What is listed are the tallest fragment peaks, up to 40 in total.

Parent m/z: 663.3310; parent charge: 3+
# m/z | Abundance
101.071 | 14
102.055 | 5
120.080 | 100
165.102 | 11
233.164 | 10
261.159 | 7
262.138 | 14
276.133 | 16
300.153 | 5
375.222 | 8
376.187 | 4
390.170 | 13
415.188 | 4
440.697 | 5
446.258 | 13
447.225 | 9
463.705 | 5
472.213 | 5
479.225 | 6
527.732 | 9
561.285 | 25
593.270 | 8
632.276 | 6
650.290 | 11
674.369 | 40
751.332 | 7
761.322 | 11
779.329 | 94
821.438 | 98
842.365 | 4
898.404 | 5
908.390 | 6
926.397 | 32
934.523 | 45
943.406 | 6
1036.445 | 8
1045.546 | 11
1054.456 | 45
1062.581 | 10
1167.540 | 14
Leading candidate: (ac)-IGHENGEFQIFLDALDK
Estimated confidence: 0.99
Alternative assignments: n/a
Formula: C90H134N22O29 | Calculated mass: 1986.9687 Da | Mass error: +1.2 ppm | Bond coverage: 12 of 16 | Measured neutral mass: 1986.971 Da | Residues the ladder does not order: I1-E4, D16-K17
Annotation: imm F (120.080), y7 (821.438), b7 (779.329), b9 (1054.456), y8 (934.523), y6 (674.369), b8 (926.397), y5 (561.285), FQ internal (276.133), y2 (262.138), b10 (1167.540), imm Q (101.071), b7^2 (390.170), y4 (446.258), b6 (650.290), b7-18 (761.322), y9-17 (1045.546), IF-28 internal (233.164), y9 (1062.581), FLDA internal (447.225), b9^2 (527.732), y3 (375.222), b9-18 (1036.445), b5 (593.270), a7 (751.332), IF internal (261.159), b6-18 (632.276), b4 (479.225), b8-18 (908.390), b8^2 (463.705), a8 (898.404), imm E (102.055), LDA internal (300.153), FLD internal (376.187)

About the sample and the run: The origin of the sample is Homo sapiens. Proteins were subjected to digestion with trypsin. The fragmentation method was HCD.